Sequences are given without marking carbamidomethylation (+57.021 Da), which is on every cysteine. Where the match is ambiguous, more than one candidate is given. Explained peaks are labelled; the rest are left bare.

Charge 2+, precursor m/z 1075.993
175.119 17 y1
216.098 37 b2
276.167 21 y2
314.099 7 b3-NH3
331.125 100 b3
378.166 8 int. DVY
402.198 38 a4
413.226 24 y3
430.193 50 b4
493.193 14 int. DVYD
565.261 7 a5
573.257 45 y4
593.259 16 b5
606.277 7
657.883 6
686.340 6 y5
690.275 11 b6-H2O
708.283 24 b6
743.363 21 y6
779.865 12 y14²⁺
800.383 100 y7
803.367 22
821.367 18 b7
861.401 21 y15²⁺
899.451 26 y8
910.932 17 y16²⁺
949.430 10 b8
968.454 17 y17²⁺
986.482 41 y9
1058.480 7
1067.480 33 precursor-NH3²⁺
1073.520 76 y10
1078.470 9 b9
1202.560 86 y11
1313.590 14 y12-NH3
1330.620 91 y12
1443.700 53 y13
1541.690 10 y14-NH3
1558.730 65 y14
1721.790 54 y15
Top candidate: SQDVYDLQESSVGGICHTR
Probability: 99%
Modifications: only the fixed ones | Matched intensity: 97% | Precursor neutral mass: 2149.971 Da

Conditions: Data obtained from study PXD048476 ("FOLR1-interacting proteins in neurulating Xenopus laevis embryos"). Organism of origin: Xenopus laevis. The sample was digested using trypsin. Analysis was carried out on Q Exactive.